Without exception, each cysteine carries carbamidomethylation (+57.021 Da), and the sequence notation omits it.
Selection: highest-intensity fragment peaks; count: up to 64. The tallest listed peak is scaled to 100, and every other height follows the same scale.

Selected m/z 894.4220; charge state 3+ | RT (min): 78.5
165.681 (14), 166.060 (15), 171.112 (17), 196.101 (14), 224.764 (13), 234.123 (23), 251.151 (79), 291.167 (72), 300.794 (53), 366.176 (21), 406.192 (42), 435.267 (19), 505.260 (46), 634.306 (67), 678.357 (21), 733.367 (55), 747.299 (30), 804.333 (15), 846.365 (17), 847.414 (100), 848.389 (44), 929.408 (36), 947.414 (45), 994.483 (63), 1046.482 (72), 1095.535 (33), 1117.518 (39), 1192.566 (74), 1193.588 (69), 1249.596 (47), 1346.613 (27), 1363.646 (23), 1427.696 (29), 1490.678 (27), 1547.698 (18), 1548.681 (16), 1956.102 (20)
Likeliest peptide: LHDEDHTVVASNNGPTFNVEVDGSK
Assignment confidence: near certain, 99%
Mods: none; Chemical formula: C113H173N33O43; Calculated monoisotopic mass: 2680.2365 Da; Precursor error: +2.9 ppm; Cleavages seen: 17 of 24; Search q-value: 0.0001; Organism: Rattus norvegicus
Peak identities: 171.112 is int VA; 251.151 is b(2)+; 291.167 is y(3)+; 366.176 is b(3)+; 406.192 is y(4)+; 505.260 is y(5)+; 634.306 is y(6)+; 733.367 is y(7)+; 747.299 is b(6)+; 847.414 is y(8)+; 929.408 is b(8)-H2O+; 947.414 is b(8)+; 994.483 is y(9)+; 1046.482 is b(9)+; 1095.535 is y(10)+; 1117.518 is b(10)+; 1192.566 is y(11)+; 1249.596 is y(12)+; 1346.613 is y(13)-NH3+; 1363.646 is y(13)+; 1547.698 is y(15)-NH3+

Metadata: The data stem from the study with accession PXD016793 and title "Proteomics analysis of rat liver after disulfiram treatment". This one is from Rattus norvegicus. Sample details: strain: Sprague-Dawley; material: liver; treatment: disulfiram; dose: 100 mg/kg body weight; medium: standard diet; time: 12 weeks. The protease here was trypsin. Spectra were acquired by HCD fragmentation; the instrument was Q Exactive.